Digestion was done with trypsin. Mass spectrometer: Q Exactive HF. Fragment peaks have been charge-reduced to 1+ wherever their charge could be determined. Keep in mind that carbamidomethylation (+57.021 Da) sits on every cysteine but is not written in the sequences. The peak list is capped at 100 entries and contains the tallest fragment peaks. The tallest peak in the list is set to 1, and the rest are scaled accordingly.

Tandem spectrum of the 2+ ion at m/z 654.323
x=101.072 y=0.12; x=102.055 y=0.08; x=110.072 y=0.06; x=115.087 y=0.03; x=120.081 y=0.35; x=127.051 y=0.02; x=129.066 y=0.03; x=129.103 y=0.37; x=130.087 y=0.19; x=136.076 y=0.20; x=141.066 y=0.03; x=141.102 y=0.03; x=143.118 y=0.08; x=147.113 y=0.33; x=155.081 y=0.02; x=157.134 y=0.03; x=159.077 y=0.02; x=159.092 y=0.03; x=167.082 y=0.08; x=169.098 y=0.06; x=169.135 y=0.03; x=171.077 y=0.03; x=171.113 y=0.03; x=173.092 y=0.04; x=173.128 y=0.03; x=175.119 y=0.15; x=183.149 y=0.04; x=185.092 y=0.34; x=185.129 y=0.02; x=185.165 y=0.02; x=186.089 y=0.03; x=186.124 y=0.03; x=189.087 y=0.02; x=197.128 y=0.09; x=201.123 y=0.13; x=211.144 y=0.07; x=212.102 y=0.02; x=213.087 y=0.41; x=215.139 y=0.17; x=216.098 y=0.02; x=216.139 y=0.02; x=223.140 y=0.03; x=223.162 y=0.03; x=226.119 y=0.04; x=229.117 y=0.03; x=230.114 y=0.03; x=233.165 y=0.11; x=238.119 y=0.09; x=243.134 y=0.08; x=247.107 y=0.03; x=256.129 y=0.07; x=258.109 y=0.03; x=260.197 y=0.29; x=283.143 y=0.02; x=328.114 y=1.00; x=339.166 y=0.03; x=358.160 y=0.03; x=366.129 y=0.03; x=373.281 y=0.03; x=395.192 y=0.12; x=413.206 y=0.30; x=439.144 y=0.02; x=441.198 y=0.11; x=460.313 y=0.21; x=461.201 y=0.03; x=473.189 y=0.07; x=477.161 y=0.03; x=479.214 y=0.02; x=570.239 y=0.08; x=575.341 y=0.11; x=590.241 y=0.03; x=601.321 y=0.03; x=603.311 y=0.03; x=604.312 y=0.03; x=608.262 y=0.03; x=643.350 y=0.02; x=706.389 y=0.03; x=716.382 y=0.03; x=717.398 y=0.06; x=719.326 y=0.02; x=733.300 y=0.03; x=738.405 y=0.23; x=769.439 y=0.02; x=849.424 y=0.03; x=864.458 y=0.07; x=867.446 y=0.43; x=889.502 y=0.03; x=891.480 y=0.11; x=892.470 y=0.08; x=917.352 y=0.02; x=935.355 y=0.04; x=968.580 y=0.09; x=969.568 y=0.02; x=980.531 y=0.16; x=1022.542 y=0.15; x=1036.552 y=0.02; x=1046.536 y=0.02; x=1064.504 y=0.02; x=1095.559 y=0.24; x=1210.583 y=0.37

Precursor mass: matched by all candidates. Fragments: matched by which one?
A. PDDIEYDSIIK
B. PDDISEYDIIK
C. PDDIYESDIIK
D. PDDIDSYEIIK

A
Counting the matched b and y ions gives 16 for A, 11 for B, 13 for C and 11 for D.

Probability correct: 99%
Peak identities: 328.11 -> b3+, 867.45 -> y7+, 213.09 -> b2+, 1210.58 -> y10+, 129.10 -> y1-H2O+, 185.09 -> a2+, 147.11 -> y1+, 413.21 -> a4+, 260.20 -> y2+, 1095.56 -> y9+, 738.41 -> y6+, 460.31 -> y4+, 136.08 -> Y immonium, 130.09 -> y1-NH3+, 215.14 -> IE-CO internal, 980.53 -> y8+, 201.12 -> SI internal, 441.20 -> b4+, 575.34 -> y5+, 570.24 -> b5+, 243.13 -> IE internal, 102.06 -> E immonium, 473.19 -> DDIE internal, 935.36 -> b8+, 229.12 -> DI internal, 733.30 -> b6+, 373.28 -> y3+, 173.13 -> SI-CO internal, 358.16 -> DIE internal, 366.13 -> YDS internal, 479.21 -> YDSI internal, 917.35 -> b8-H2O+